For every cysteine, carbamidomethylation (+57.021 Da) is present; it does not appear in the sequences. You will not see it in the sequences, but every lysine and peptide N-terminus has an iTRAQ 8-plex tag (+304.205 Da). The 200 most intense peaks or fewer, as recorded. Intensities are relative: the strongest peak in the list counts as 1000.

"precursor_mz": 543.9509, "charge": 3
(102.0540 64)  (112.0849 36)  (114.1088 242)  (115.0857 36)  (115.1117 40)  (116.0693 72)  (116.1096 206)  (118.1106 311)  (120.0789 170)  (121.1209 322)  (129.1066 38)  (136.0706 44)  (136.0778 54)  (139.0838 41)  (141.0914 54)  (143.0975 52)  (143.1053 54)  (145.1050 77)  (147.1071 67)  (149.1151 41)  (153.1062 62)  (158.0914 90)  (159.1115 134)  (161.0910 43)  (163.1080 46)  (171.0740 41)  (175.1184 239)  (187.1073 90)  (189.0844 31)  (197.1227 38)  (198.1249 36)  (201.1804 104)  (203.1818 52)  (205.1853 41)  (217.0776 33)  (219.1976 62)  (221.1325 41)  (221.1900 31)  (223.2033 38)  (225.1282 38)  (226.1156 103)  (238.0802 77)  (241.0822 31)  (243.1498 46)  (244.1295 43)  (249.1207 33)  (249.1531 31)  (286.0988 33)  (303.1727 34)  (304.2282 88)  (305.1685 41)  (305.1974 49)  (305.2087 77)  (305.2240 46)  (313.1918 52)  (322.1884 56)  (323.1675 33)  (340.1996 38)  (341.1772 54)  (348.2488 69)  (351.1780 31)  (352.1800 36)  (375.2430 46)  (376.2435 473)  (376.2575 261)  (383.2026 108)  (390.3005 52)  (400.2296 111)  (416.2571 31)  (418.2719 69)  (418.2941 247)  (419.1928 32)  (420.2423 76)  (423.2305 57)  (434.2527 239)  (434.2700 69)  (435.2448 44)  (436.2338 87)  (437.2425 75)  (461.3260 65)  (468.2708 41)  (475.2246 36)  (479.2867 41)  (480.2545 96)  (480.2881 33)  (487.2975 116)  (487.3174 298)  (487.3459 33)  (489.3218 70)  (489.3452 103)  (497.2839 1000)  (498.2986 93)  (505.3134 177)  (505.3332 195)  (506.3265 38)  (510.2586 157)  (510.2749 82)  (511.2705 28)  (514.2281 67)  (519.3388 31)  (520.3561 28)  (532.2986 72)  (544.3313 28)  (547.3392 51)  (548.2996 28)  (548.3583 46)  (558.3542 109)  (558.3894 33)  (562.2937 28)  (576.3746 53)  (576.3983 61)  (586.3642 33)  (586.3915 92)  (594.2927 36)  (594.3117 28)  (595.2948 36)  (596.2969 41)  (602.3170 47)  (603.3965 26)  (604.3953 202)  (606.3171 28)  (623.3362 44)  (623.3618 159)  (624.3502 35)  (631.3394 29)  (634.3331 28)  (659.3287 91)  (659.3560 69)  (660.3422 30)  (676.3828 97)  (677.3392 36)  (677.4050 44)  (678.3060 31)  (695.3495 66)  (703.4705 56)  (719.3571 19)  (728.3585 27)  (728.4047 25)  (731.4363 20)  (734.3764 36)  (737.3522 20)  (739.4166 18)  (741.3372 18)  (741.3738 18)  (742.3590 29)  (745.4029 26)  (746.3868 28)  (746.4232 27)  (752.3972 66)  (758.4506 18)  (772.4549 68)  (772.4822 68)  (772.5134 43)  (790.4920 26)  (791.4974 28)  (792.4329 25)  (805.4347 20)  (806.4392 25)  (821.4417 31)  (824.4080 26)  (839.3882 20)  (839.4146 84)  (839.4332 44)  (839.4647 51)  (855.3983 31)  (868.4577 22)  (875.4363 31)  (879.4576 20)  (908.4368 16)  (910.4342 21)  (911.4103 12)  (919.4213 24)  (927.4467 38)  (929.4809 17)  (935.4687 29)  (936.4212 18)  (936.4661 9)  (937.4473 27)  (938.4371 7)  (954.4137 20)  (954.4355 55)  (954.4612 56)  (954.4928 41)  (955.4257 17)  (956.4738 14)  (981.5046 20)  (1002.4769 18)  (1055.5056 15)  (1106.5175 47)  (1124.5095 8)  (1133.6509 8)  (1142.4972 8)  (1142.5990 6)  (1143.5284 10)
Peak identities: 175.1184 = y1, 322.1884 = y2, 423.2305 = y3, 510.2749 = y4, 623.3618 = y5, 752.3972 = y6, 839.4332 = y7, 352.1800 = y9^3, 376.2435 = b1, 489.3452 = b2, 576.3746 = b3, 677.4050 = b4, 158.0914 = y1-17, 606.3171 = y5-17, 303.1727 = y5-18^2, 734.3764 = y6-18, 935.4687 = y8-18, 1124.5095 = y10-17, 558.3542 = b3-18, 348.2488 = a1, 102.0540 = imm. E, 114.1088 = reporter ion, 115.1117 = reporter ion, 116.1096 = reporter ion, 118.1106 = reporter ion, 121.1209 = reporter ion, 936.4661 = y8-18 iso1
Matches:
#1 AISTNSELSTFR [90%]
Modifications: only the fixed ones | Cleavages seen: 11 of 11 | Organism: Felis catus | Precursor neutral mass: 1628.831 Da

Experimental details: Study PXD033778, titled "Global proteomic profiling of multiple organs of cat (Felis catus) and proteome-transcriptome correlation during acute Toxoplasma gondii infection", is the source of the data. The material is from Felis catus. Conditions of this sample: time: 7 days post-infection. Proteolysis: trypsin. The measurements were made on TripleTOF 5600.